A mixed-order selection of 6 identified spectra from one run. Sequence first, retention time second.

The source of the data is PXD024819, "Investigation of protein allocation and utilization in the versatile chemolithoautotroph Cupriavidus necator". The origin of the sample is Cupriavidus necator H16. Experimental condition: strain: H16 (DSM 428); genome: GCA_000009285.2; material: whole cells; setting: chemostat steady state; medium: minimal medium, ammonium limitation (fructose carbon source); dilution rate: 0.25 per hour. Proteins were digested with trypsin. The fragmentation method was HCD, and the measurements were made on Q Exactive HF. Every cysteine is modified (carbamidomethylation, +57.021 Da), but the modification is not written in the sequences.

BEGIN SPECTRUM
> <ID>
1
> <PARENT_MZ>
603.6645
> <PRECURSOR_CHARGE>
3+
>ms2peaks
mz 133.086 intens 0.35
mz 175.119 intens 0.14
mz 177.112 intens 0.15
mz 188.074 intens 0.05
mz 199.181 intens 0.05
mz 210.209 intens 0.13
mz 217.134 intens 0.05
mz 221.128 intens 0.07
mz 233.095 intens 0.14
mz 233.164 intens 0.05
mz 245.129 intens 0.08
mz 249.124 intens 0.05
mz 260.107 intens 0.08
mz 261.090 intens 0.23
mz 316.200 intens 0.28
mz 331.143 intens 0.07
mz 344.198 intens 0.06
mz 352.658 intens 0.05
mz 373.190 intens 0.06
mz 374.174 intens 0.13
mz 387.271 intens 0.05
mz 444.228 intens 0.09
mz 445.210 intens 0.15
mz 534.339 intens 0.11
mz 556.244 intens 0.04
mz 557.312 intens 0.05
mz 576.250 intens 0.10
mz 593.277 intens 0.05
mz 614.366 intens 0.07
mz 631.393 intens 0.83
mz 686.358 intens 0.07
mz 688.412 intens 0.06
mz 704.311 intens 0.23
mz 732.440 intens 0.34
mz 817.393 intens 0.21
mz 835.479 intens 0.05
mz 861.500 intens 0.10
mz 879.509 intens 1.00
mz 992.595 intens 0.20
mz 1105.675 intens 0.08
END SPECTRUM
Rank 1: MELAMQLIFTPFVLR
Assignment confidence: very high
What each peak is:
ion	m/z
y1+	175.119
y3+	387.271
y4+	534.339
y5+	631.393
y5++	316.200
y6+	732.440
y7+	879.509
y8+	992.595
y9+	1105.675
b2+	261.090
b3+	374.174
b4+	445.210
b5+	576.250
b6+	704.311
b7+	817.393
y5-NH3+	614.366
y7-H2O+	861.500
a2+	233.095
PF-CO internal	217.134
FT-CO internal	221.128
PF internal	245.129
FT internal	249.124
MQ internal	260.107
AMQ internal	331.143
PFV internal	344.198
MQL internal	373.190
LAMQ internal	444.228
tR = 78.5 min

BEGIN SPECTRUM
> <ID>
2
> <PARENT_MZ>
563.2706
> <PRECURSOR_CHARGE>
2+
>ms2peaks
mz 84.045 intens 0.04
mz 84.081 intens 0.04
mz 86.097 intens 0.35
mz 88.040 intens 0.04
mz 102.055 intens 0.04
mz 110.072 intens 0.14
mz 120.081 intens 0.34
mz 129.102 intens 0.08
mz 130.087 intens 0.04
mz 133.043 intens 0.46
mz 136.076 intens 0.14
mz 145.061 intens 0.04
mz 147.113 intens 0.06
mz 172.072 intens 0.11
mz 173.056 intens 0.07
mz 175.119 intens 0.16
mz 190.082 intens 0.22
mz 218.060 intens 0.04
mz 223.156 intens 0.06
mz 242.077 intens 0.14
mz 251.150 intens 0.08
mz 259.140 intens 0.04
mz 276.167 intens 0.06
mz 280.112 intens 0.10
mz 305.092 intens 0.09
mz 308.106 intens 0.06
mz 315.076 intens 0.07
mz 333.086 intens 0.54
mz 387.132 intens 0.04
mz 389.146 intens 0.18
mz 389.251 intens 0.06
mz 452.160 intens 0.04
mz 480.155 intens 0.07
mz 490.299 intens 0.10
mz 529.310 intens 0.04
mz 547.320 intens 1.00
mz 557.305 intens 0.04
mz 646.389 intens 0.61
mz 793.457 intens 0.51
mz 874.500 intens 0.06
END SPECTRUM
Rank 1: DGCFVGTLTR
Assignment confidence: very high
What each peak is:
ion	m/z
y1+	175.119
y2+	276.167
y3+	389.251
y4+	490.299
y5+	547.320
y6+	646.389
y7+	793.457
b2+	173.056
b3+	333.086
b4+	480.155
y2-NH3+	259.140
y5-H2O+	529.310
b3-H2O+	315.076
a1+	88.040
a2+	145.061
a3+	305.092
a4+	452.160
GC internal	218.060
CF-CO internal	280.112
CF internal	308.106
Imm-L/I	86.097
Imm-F	120.081
Imm-C(cam)	133.043
tR = 37.8 min

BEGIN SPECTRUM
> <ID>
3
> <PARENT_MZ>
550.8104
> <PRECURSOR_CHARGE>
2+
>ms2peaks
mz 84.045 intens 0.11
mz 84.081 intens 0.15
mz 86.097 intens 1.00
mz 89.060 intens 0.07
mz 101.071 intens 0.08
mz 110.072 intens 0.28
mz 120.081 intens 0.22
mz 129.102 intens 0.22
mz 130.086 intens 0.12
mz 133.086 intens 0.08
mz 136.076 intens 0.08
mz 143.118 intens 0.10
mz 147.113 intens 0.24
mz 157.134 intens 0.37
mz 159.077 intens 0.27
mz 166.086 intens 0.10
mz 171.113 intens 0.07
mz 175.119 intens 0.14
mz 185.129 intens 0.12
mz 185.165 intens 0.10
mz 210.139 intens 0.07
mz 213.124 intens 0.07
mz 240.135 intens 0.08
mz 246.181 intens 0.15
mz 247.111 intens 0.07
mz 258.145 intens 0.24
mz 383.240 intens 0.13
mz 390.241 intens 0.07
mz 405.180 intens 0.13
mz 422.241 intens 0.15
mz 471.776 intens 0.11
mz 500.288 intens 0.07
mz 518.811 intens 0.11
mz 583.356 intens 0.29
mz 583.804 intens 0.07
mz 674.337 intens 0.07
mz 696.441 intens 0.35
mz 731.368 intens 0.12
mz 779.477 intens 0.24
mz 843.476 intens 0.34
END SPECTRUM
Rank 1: TGVM(ox)LSLHVK
Assignment confidence: very high
What each peak is:
ion	m/z
y1+	147.113
y2+	246.181
y3+	383.240
y5+	583.356
y6+	696.441
y7+	843.476
y7++	422.241
y8++	471.776
y9++	500.288
b2+	159.077
b3+	258.145
b4+	405.180
y1-H2O+	129.102
y1-NH3+	130.086
y7-CH4SO+	779.477
y7-CH4SO++	390.241
b3-H2O+	240.135
precursor-CH4SO++	518.811
VM(ox) internal	247.111
Imm-K-NH3	84.081
Imm-L/I	86.097
Imm-H	110.072
tR = 31.6 min

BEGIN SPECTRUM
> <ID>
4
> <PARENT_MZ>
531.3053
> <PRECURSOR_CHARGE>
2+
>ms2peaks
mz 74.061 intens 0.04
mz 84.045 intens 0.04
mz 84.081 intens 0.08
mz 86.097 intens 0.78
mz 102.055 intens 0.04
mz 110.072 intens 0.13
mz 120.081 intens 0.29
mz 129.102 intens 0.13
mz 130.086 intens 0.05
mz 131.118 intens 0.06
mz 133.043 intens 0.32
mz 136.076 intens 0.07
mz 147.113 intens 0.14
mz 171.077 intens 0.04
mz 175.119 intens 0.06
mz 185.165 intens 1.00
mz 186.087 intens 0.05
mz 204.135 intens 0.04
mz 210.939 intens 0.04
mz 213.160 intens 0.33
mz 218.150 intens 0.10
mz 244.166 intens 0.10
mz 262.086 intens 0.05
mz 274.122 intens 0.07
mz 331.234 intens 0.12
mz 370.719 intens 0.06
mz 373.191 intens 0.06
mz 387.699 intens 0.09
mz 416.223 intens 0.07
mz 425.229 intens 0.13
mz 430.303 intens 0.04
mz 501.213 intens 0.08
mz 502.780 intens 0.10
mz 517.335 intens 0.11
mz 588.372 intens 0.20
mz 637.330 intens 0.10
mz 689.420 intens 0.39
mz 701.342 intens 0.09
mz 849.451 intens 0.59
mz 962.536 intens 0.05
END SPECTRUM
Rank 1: VLCTASVLAK
Assignment confidence: very high
What each peak is:
ion	m/z
y1+	147.113
y2+	218.150
y3+	331.234
y4+	430.303
y5+	517.335
y6+	588.372
y7+	689.420
y8+	849.451
y8++	425.229
y9+	962.536
b2+	213.160
b3+	373.191
y1-H2O+	129.102
y1-NH3+	130.086
y8-H2O++	416.223
a2+	185.165
CT internal	262.086
LC internal	274.122
Imm-T	74.061
Imm-K-NH3	84.081
Imm-L/I	86.097
Imm-C(cam)	133.043
tR = 32.3 min

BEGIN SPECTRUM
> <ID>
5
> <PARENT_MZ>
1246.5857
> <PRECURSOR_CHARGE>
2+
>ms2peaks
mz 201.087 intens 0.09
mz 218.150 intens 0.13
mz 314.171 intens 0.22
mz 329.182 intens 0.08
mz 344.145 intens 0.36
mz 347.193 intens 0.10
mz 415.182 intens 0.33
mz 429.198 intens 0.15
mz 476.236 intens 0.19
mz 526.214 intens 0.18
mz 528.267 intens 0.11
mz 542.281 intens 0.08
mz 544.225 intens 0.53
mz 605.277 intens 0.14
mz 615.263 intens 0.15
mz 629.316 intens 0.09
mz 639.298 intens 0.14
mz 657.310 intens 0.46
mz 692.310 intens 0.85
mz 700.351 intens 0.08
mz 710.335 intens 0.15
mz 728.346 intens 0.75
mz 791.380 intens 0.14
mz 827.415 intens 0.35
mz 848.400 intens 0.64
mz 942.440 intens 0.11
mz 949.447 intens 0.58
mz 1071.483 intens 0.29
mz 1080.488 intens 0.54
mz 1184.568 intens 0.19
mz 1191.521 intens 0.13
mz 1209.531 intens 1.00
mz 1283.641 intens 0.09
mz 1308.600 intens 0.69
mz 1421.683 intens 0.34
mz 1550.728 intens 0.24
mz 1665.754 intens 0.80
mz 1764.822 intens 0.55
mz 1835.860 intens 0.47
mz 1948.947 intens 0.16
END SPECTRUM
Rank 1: DDLAELAVDELVEMTGVSEEEAK
Assignment confidence: very high
What each peak is:
ion	m/z
y2+	218.150
y3+	347.193
y4+	476.236
y5+	605.277
y6+	692.310
y7+	791.380
y8+	848.400
y9+	949.447
y10+	1080.488
y11+	1209.531
y12+	1308.600
y13+	1421.683
y14+	1550.728
y15+	1665.754
y16+	1764.822
y17+	1835.860
y18+	1948.947
b3+	344.145
b4+	415.182
b5+	544.225
b6+	657.310
b7+	728.346
b8+	827.415
b9+	942.440
b10+	1071.483
b11+	1184.568
b12+	1283.641
y3-H2O+	329.182
y11-H2O+	1191.521
b5-H2O+	526.214
b6-H2O+	639.298
b7-H2O+	710.335
a6+	629.316
a7+	700.351
AE internal	201.087
LAE internal	314.171
DLAE internal	429.198
tR = 83.8 min

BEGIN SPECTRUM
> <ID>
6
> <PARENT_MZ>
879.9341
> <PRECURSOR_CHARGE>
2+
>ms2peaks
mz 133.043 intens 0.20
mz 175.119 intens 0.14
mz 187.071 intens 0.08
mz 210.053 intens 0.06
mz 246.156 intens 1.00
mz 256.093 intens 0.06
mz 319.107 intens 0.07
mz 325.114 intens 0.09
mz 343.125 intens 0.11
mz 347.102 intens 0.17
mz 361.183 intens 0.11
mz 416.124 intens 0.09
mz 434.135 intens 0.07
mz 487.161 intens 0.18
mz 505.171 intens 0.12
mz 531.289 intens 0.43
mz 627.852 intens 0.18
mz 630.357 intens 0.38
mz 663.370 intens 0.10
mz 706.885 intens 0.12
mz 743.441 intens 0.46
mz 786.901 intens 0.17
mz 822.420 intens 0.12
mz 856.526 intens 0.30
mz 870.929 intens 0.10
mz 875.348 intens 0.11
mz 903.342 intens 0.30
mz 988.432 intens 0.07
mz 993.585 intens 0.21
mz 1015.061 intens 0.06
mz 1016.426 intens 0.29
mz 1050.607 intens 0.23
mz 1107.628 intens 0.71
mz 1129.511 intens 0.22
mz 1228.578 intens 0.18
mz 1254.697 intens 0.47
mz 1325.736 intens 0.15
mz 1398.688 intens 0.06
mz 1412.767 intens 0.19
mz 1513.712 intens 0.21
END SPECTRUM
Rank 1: DACSAFGGHIIVGLDAR
Assignment confidence: very high
What each peak is:
ion	m/z
y1+	175.119
y2+	246.156
y3+	361.183
y5+	531.289
y6+	630.357
y7+	743.441
y8+	856.526
y9+	993.585
y10+	1050.607
y11+	1107.628
y12+	1254.697
y12++	627.852
y13+	1325.736
y13++	663.370
y14+	1412.767
y14++	706.885
y15++	786.901
y16++	822.420
b2+	187.071
b3+	347.102
b4+	434.135
b5+	505.171
b9+	903.342
b10+	1016.426
b11+	1129.511
b12+	1228.578
b14+	1398.688
b15+	1513.712
b4-H2O+	416.124
b5-H2O+	487.161
a3+	319.107
a9+	875.348
a10+	988.432
precursor-H2O++	870.929
Imm-C(cam)	133.043
tR = 46.2 min